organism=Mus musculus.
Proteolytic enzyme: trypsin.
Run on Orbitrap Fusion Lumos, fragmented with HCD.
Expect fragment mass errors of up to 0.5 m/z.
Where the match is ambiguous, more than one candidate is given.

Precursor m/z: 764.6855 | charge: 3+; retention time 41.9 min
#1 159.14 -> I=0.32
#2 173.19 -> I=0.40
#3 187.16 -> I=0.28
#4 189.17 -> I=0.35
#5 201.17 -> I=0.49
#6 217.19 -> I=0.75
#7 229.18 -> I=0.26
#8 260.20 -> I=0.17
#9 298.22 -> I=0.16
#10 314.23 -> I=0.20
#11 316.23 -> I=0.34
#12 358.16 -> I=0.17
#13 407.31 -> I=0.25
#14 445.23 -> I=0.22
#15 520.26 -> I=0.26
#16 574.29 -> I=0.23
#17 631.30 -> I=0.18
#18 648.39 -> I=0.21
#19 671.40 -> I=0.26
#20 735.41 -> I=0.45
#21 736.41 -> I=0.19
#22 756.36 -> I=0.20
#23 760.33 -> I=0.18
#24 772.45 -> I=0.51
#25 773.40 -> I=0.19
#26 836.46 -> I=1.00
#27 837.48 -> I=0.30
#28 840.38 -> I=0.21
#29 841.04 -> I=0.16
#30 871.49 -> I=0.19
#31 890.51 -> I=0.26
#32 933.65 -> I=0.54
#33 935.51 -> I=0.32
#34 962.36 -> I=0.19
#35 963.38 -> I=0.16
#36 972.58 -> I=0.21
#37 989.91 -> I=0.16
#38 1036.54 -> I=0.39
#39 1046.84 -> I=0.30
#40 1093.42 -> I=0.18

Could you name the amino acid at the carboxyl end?
K (lysine).

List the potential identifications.
SEVEEWSDMYTVTSQLM(ox)LK, 99%

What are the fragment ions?
imm W = 159.14 | a2 = 189.17 | b2 = 217.19 | y2 = 260.20 | b3-H2O = 298.22 | b3 = 316.23 | y3 = 407.31 | b4 = 445.23 | y4 = 520.26 | b5 = 574.29 | y5-NH3 = 631.30 | y5 = 648.39 | y6 = 735.41 | y6 M+1 = 736.41 | b6 = 760.33 | y7 = 836.46 | y7 M+1 = 837.48 | y8 = 935.51 | b8 = 962.36 | y9 = 1036.54 | b9 = 1093.42

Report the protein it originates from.
Cell adhesion molecule 1 (Cadm1, Q8R5M8), residues 193 to 211.

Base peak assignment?
That's y7 at m/z 836.46, in other words the last 7 residues (TSQLMLK), charge 1+.